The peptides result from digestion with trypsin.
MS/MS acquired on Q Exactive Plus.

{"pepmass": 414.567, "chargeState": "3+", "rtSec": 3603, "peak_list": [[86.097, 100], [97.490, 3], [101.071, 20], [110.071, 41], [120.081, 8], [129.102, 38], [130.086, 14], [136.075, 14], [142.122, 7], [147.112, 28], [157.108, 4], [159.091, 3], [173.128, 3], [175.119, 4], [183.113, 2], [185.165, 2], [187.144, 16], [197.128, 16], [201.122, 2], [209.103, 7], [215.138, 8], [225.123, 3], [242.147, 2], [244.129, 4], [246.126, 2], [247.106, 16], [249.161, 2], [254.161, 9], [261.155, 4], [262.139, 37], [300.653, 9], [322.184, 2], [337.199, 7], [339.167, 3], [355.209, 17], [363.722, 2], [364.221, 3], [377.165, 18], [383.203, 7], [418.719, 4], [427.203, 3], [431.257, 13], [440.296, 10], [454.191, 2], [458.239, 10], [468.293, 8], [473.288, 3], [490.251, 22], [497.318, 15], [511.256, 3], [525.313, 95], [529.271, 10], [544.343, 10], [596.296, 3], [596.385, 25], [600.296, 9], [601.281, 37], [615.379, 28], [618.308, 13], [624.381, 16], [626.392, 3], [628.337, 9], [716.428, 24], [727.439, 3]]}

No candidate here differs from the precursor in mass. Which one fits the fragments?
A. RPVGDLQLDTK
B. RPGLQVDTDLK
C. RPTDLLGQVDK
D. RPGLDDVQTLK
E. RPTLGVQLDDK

Select E (RPTLGVQLDDK). Matches (b and y ions) = 2 for A, 2 for B, 4 for C, 2 for D and 10 for E.

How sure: 99%
Peak annotations:
- 86.097: imm L/I
- 101.071: imm Q
- 129.102: y1-H2O
- 130.086: y1-NH3
- 147.112: y1
- 242.147: internal-QL
- 244.129: y2-H2O
- 254.161: b2
- 262.139: y2
- 300.653: y5-H2O++
- 337.199: b3-H2O
- 355.209: b3
- 377.165: y3
- 440.296: a4
- 468.293: b4
- 490.251: y4
- 497.318: a5
- 525.313: b5
- 596.385: a6
- 600.296: y5-H2O
- 601.281: y5-NH3
- 618.308: y5
- 624.381: b6
Probably mixed in: ITAIGLGGK (2+, m/z 415.26): b2 215.138, y3 261.155, y5 431.257, y6 544.343, y7 615.379, y8 716.428